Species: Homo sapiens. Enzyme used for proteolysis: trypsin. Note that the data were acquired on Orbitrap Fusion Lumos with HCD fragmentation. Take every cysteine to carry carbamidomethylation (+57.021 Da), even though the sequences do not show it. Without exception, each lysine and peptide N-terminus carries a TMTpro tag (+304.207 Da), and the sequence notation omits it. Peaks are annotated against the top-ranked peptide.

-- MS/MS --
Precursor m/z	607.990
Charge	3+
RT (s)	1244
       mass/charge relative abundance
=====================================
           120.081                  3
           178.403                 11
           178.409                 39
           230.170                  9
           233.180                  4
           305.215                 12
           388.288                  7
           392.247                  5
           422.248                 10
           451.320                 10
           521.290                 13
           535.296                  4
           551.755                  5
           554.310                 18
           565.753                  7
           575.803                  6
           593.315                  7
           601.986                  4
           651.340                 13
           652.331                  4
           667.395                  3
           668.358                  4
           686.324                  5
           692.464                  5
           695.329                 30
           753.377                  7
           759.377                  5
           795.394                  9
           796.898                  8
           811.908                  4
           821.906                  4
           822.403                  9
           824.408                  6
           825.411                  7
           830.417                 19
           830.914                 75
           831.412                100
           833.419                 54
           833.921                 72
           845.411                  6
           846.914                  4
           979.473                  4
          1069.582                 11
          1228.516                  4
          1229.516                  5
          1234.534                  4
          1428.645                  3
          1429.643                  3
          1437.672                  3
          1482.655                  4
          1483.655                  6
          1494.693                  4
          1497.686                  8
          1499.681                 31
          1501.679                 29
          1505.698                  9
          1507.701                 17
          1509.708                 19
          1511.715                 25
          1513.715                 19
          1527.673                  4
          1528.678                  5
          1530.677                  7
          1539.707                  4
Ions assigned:
m/z 451.320: y1
m/z 692.464: y3
m/z 422.248: y4++
m/z 1069.582: y6
m/z 535.296: y6++
m/z 651.340: y8++
m/z 392.247: b1
m/z 521.290: b2
m/z 652.331: b3
m/z 753.377: b4
m/z 979.473: b6
m/z 601.986: parent-H2O+++
m/z 305.215: cleaved tag
Shortlist:
#1 SEMTPEELQK, carrying a sodium ion in place of a proton (+21.982 Da) at an undetermined site, uncertain, 40%
#2 none of these, uncertain, 60%